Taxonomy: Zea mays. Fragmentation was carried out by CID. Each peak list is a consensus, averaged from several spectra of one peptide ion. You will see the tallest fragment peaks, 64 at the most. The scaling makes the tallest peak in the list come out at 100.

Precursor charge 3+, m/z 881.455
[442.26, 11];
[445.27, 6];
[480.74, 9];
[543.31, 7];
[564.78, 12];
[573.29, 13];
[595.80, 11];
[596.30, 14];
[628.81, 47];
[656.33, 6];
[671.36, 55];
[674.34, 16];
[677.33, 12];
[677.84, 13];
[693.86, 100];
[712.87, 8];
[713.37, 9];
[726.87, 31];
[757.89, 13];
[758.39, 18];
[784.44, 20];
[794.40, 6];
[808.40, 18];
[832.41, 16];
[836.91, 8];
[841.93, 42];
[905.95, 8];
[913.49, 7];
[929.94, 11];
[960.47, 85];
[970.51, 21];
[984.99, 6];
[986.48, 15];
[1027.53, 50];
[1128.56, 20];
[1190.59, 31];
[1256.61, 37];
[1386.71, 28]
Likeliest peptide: KVDVTMSAQPAQPVYGGELPEGLQK
ID confidence: confident, 99%
Chemical formula: C116H188N30O38S
Intensity explained: 96%
Peaks accounted for:
[442.26, 11] = b4;
[445.27, 6] = y4;
[480.74, 9] = b9^2;
[543.31, 7] = b5;
[564.78, 12] = b11^2;
[573.29, 13] = ?;
[595.80, 11] = y11^2;
[596.30, 14] = y11^2 iso1;
[628.81, 47] = b12^2;
[656.33, 6] = b6-H2O;
[671.36, 55] = y6;
[674.34, 16] = b6;
[677.33, 12] = b13^2;
[677.84, 13] = b13^2 iso1;
[693.86, 100] = y13^2;
[712.87, 8] = ?;
[713.37, 9] = ?;
[726.87, 31] = b14^2;
[757.89, 13] = y14^2;
[758.39, 18] = y14^2 iso1;
[784.44, 20] = y7;
[794.40, 6] = ?;
[808.40, 18] = b15^2;
[832.41, 16] = b8;
[836.91, 8] = b16^2;
[841.93, 42] = y16^2;
[905.95, 8] = y17^2;
[913.49, 7] = y8;
[929.94, 11] = b18^2;
[960.47, 85] = b9;
[970.51, 21] = y9;
[984.99, 6] = y19^2;
[986.48, 15] = b19^2;
[1027.53, 50] = y10;
[1128.56, 20] = b11;
[1190.59, 31] = y11;
[1256.61, 37] = b12;
[1386.71, 28] = y13